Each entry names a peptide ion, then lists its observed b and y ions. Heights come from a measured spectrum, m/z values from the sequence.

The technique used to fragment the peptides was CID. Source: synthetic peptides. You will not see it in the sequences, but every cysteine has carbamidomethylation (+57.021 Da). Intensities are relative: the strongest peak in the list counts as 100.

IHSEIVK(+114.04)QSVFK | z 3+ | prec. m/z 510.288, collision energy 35
147.113 5 y1
234.116 11 b4^2
240.644 1 y4^2
251.150 40 b2
290.658 1 b5^2
294.181 44 y2
304.674 4 y5^2
338.182 5 b3
340.192 6 b6^2
393.250 16 y3
425.743 83 y6^2
461.261 52 b7^2
467.225 42 b4
475.277 53 y7^2
480.282 58 y4
525.291 6 b8^2
531.819 27 y8^2
568.807 7 b9^2
580.309 68 b5
596.340 6 y9^2
608.340 90 y5
618.341 28 b10^2
639.856 63 y10^2
679.377 100 b6
691.875 44 b11^2
708.386 35 y11^2
850.478 33 y6
921.515 4 b7
949.547 5 y7
1062.631 1 y8

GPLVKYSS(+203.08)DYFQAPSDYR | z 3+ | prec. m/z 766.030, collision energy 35
319.151 7 y5^2
338.182 16 y2
354.669 2 y6^2
367.234 2 b4
418.698 4 y7^2
453.209 1 y3
492.233 6 y8^2
495.329 3 b5
540.241 3 y4
573.764 2 y9^2
637.294 100 y5
658.392 6 b6
708.331 48 y6
730.851 2 b11^2
745.424 6 b7
776.334 1 y11^2
794.880 4 b12^2
819.850 4 y12^2
830.399 13 b13^2
836.390 22 y7
878.925 11 b14^2
901.381 1 y13^2
965.429 3 y14^2
979.955 17 b16^2
983.458 7 y8
1014.963 1 y15^2
1146.521 3 y9
1313.626 2 b10
1460.694 2 b11
1659.790 2 b13
1756.843 5 b14

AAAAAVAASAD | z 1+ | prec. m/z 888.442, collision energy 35
285.156 3 b4
356.193 11 b5
455.261 34 b6
526.298 53 b7
533.257 5 y6
597.336 100 b8
604.294 3 y7
675.331 3 y8
684.367 92 b9
746.368 3 y9
755.405 82 b10

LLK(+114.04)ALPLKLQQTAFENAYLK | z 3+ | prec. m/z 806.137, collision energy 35
260.197 1 y2
423.260 2 y3
469.313 30 b3
494.297 2 y4
540.350 13 b4
552.879 2 b9^2
592.801 1 y10^2
608.340 7 y5
616.908 8 b10^2
653.434 32 b5
656.830 1 y11^2
680.937 9 b11^2
713.372 3 y12^2
731.461 100 b12^2
737.383 7 y6
750.487 2 b6
766.980 10 b13^2
777.420 3 y13^2
840.514 4 b14^2
863.571 4 b7
882.488 51 y15^2
884.451 24 y7
905.035 2 b15^2
939.030 19 y16^2
955.488 13 y8
962.057 2 b16^2
974.549 40 y17^2
991.666 2 b8
997.575 4 b17^2
1056.536 13 y9
1079.107 2 b18^2
1095.618 22 y18^2
1104.750 3 b9
1135.649 4 b19^2
1184.595 8 y10
1232.809 3 b10
1312.653 2 y11
1425.737 2 y12

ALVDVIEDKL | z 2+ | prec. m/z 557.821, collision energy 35
185.128 16 b2
260.197 7 y2
284.197 12 b3
375.224 24 y3
399.224 20 b4
416.227 1 y7^2
465.761 27 y8^2
492.274 100 b9^2
498.292 46 b5
504.266 34 y4
522.303 8 y9^2
611.376 50 b6
617.350 52 y5
716.419 18 y6
740.419 21 b7
831.446 57 y7
855.446 22 b8
930.514 64 y8
983.541 96 b9

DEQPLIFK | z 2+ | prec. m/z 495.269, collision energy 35
147.113 3 y1
245.077 34 b2
260.678 1 y4^2
294.181 26 y2
373.135 41 b3
407.265 14 y3
437.755 3 y7^2
470.188 1 b4
520.349 2 y4
583.272 7 b5
617.402 100 y5
696.356 17 b6
745.461 51 y6
843.425 9 b7

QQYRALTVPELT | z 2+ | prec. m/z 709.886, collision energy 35
459.245 70 y4
529.293 1 b9^2
558.313 5 y5
593.814 5 b10^2
650.356 19 b11^2
659.361 3 y6
760.410 4 b6
861.458 4 b7
960.526 100 b8

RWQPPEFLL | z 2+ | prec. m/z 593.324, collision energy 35
245.186 4 y2
343.188 2 b2
392.254 2 y3
471.246 48 b3
527.777 100 b8^2
568.299 2 b4
618.350 1 y5
715.403 34 y6
794.394 5 b6
843.461 1 y7
941.463 15 b7
1054.547 4 b8